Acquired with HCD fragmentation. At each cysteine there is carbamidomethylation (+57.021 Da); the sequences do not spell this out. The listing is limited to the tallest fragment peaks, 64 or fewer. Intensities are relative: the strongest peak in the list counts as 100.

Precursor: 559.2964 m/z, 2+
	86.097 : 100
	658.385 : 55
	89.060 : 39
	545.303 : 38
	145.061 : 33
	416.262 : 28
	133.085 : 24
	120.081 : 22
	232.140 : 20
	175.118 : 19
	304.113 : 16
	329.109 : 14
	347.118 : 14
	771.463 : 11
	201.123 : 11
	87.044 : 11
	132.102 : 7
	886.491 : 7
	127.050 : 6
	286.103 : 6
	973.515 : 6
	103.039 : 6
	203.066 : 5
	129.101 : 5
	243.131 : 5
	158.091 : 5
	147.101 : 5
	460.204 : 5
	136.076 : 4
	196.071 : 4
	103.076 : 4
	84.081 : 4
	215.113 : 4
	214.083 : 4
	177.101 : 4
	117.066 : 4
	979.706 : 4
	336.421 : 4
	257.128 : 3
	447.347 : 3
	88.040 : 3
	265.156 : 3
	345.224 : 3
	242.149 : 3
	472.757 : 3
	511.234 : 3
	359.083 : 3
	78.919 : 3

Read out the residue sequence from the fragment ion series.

Precursor record: m/z 559.2964 | charge 2+ | neutral mass 1116.578 Da.

y series, C-terminal end first, starting from the mass of water plus a proton (19.018):
y1 175.118: +156.100 = R
y2 232.140: +57.022 = G
y3 345.224: +113.084 = L/I
y4 416.262: +71.038 = A
y5 545.303: +129.041 = E
y6 658.385: +113.082 = L/I
y7 771.463: +113.078 = L/I
y8 886.491: +115.028 = D
y9 973.515: +87.024 = S
Last y ion to whole peptide (MH+): 144.07 = a gap that fits G + S (order open)

b series, N-terminal residue first, counted from a proton (1.007):
b ion 145.061: +144.054 = a gap that fits G + S (order open)
b ion 347.118: +202.057 = a gap that fits D + S (order open)
b ion 460.204: +113.086 = L/I

Partial sequence: [144.054 Da]SDLLEALGR. L is written for L/I.

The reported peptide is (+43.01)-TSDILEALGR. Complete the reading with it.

144.054: (+43.01)-T, 144.053 by calculation
Whole peptide: calculated 1116.578 Da, measured 1116.578.

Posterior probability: 0.99
Ion assignments:
ion	m/z
y1+	175.118
y2+	232.140
y3+	345.224
y4+	416.262
y5+	545.303
y6+	658.385
y7+	771.463
y8+	886.491
y9+	973.515
b1+	145.061
b3+	347.118
b4+	460.204
y1-NH3+	158.091
y2-NH3+	215.113
b2-H2O+	214.083
b3-H2O+	329.109
a1+	117.066
SD internal	203.066
ALG internal	242.149
LE internal	243.131
immonium L/I	86.097
immonium D	88.040